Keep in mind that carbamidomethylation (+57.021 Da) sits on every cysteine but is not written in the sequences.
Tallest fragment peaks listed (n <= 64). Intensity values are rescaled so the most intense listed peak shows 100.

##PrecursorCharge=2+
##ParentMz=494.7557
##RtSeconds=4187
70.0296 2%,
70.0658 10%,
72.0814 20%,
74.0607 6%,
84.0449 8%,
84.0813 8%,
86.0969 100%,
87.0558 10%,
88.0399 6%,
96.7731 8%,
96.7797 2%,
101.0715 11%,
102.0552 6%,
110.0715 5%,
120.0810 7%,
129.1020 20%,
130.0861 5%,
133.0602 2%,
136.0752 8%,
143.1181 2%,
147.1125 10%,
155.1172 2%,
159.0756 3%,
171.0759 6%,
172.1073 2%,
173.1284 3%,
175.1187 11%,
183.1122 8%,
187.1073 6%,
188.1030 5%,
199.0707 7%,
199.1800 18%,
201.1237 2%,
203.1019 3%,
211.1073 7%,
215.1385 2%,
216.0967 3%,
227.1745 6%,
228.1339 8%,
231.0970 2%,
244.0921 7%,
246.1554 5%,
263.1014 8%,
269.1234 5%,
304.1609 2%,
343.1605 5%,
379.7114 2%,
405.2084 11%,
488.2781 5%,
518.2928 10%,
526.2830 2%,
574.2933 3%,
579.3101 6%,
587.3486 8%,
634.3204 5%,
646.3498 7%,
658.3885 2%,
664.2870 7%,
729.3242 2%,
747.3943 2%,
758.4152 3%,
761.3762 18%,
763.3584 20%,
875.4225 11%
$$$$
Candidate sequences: {"LNDQLTER": "99%"}
Mods: none; Precursor error: -1.7 ppm; Intensity explained: 46%; Bond coverage: 7 of 7; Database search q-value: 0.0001; Precursor neutral mass: 987.497 Da; Order not fixed by the main ion series: none
Assigned peaks: 175.1187 y1 | 304.1609 y2 | 405.2084 y3 | 518.2928 y4 | 646.3498 y5 | 761.3762 y6 | 875.4225 y7 | 228.1339 b2 | 343.1605 b3 | 211.1073 b2-NH3 | 74.0607 T immonium | 84.0449 E-H2O immonium | 86.0969 L/I immonium | 87.0558 N immonium | 88.0399 D immonium | 101.0715 Q immonium | 102.0552 E immonium

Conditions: The proteins had been digested by trypsin. The fragmentation method was HCD, and the measurements were made on Q Exactive.